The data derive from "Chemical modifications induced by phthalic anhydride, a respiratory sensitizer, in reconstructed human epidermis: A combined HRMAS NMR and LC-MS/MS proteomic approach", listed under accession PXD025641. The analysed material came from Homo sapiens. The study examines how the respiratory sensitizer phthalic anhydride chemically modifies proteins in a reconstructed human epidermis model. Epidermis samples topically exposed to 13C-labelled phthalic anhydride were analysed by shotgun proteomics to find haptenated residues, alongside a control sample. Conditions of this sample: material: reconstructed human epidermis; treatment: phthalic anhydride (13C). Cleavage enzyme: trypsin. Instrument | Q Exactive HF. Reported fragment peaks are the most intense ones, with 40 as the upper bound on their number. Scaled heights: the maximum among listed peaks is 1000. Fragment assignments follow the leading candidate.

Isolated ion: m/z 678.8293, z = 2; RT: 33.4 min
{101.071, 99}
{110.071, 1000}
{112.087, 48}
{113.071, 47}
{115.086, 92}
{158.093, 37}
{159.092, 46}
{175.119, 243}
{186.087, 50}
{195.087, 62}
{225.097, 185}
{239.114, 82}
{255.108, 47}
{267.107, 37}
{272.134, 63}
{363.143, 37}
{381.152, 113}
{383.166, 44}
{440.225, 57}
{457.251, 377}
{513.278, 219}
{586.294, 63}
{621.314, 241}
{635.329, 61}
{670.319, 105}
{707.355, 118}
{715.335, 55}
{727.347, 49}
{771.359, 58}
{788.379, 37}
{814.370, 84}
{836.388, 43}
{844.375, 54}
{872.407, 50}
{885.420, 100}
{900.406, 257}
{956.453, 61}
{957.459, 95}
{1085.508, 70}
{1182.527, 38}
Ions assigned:
ion	m/z
y1 +R	175.119
y4 +PGQ	457.251
y5 +E	586.294
y6 +E	715.335
y7 +E	844.375
y8 +L	957.459
y9 +Q	1085.508
y10++ +R	621.314
b2 +DR	272.134
b4 +QL	513.278
b6 +EE	771.359
b7 +E	900.406
b10 +PGQ	1182.527
y1-NH3	158.093
y4-NH3	440.225
b2-NH3	255.108
b3-NH3	383.166
a7	872.407
parent-NH3++	670.319
internal-GQ	186.087
immonium Q	101.071
immonium R-NH3	112.087
Likeliest peptide: DRQLEEEPGQR (prob. 99%)
Mods: none; Formula: C54H89N19O22; Theoretical neutral mass: 1355.6430 Da; Mass error: +0.8 ppm; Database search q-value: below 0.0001; Source protein: Trichohyalin (TCHH, Q07283); Location: 126-136; Organism: Homo sapiens; Neutral mass: 1355.644 Da; Stretches of unproven order: P8-Q10